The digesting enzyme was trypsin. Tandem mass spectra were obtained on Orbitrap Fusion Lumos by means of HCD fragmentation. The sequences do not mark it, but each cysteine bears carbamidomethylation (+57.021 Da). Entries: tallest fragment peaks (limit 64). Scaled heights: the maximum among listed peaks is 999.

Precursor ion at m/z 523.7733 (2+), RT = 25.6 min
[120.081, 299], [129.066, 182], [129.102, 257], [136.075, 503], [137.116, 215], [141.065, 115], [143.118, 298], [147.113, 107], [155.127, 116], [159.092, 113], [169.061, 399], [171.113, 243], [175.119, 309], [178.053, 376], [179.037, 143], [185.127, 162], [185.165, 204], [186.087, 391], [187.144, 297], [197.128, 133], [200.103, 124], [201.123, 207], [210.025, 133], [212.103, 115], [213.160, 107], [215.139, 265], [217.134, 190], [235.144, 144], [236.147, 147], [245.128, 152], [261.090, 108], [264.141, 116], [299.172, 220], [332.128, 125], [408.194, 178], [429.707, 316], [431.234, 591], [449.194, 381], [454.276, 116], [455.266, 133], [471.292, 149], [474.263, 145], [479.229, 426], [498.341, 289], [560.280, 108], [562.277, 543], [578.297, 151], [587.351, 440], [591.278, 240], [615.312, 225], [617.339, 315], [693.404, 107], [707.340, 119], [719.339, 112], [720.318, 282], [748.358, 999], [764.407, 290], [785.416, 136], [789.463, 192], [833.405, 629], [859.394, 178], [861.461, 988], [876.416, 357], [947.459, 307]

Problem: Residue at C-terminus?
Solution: Lysine, written K.

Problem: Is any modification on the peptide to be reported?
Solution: Yes - a heavy SILAC label on K9.

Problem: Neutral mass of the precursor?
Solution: First m/z − 1.00728, then × 2: 1045.532 Da.

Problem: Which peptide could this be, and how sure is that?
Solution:
* GQPFYAVEK(+8.01)	confident

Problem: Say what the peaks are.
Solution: 120.081 Imm-F, 136.075 Imm-Y, 137.116 y1-H2O, 155.127 y1, 169.061 b2-NH3, 186.087 b2, 408.194 PFY internal, 431.234 y7(2+), 454.276 y4, 479.229 PFYA internal, 578.297 PFYAV internal, 617.339 y5, 707.340 PFYAVE internal, 764.407 y6, 861.461 y7

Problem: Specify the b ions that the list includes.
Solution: b2.

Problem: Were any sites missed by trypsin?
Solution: Zero missed sites.